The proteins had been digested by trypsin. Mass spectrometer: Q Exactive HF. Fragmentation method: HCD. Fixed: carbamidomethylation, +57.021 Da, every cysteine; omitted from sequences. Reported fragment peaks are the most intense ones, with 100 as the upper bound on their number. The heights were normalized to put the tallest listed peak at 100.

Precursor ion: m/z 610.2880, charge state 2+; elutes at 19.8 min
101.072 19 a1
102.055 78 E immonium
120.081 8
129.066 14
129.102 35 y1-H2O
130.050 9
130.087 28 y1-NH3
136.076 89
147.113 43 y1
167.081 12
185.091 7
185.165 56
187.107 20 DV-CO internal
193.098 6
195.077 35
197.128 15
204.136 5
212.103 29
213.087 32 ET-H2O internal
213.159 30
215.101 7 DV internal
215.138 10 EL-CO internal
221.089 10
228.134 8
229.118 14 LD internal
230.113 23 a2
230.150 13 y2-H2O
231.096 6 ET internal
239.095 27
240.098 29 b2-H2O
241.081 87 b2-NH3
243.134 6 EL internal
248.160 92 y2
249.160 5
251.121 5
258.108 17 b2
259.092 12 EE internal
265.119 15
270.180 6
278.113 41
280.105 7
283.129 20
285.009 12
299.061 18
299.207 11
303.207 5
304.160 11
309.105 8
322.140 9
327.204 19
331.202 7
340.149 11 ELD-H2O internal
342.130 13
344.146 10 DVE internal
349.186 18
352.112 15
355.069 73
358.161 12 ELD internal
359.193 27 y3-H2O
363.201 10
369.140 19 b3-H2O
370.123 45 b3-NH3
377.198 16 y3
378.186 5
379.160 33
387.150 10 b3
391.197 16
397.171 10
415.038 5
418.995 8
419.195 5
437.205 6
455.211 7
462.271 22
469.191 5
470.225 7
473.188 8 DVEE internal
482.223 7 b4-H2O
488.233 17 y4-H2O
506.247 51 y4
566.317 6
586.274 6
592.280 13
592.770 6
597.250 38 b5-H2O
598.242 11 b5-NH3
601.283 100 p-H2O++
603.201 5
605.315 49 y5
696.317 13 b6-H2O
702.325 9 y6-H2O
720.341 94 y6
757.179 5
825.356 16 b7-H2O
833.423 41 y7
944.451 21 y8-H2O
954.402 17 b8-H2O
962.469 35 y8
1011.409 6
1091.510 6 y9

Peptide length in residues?
10 residues in total.

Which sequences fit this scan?
QEELDVEETK
Posterior probability: 0.99